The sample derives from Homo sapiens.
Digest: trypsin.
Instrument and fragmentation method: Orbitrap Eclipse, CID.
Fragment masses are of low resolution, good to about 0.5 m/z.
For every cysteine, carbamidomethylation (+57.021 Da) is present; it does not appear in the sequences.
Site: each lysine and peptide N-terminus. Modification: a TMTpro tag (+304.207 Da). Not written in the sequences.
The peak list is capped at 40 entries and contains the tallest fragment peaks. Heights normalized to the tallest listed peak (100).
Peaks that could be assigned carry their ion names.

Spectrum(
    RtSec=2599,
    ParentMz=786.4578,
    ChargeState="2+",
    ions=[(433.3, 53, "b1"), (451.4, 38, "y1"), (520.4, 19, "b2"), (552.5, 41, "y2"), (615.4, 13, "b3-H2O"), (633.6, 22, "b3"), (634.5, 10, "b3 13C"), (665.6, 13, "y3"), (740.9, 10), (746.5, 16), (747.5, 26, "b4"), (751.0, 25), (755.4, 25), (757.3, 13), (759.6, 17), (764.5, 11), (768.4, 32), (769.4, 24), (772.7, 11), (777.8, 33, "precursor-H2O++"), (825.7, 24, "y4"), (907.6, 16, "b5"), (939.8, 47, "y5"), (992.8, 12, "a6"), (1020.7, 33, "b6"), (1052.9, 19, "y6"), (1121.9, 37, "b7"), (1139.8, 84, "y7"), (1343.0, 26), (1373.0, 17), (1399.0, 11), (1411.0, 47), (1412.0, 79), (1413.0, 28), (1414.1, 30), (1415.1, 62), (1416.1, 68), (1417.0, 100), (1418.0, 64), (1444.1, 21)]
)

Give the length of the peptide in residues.
Its length is 8 residues.

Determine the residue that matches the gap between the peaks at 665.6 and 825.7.
The observed gap, 160.1, agrees with the residue mass of cysteine (C) with carbamidomethylation, 160.0.

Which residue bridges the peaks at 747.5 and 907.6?
Observed difference: 160.1. Matching residue: cysteine (C) with carbamidomethylation. Residue mass: 160.0.

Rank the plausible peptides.
QSLNCLTK (prob. 0.99)

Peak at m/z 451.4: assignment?
The peak at m/z 451.4 is y1: the last residue (K), charge 1+.